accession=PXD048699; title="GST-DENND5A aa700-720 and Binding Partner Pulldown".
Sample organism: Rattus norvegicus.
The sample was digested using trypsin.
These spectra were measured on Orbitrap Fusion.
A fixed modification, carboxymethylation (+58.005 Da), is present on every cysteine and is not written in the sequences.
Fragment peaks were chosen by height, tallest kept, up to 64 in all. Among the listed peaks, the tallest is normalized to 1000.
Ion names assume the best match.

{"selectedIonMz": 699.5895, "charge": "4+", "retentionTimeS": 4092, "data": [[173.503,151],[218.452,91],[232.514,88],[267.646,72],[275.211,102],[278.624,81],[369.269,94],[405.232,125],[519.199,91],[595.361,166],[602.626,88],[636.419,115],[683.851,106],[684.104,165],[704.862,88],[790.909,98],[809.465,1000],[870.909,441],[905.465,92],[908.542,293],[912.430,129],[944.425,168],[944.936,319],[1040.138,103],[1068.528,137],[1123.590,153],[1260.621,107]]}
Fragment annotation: [(275.211, "y2"), (636.419, "y5"), (1123.590, "y9"), (1260.621, "y10"), (870.909, "y14^2"), (944.425, "y15^2"), (369.269, "b3"), (595.361, "b5"), (809.465, "b7"), (405.232, "b7^2"), (908.542, "b8"), (912.430, "y15-CH4SO^2")]
Hits: {"LVRPEVDVM(ox)CTAFHDNEETFLKK": 0.90}
Elemental formula: C122H191N31O40S2 | Calculated mass: 2794.3306 Da | Matched intensity: 62% | Bond coverage: 9 of 22 | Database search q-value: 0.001 | Protein: Albumin (ALB, P02768) | Location: 139-161 | Organism: Homo sapiens | Order not fixed by the main ion series: L1-R3, P4-E5, V6-D7, C10-F13, D15-E18, T19-L21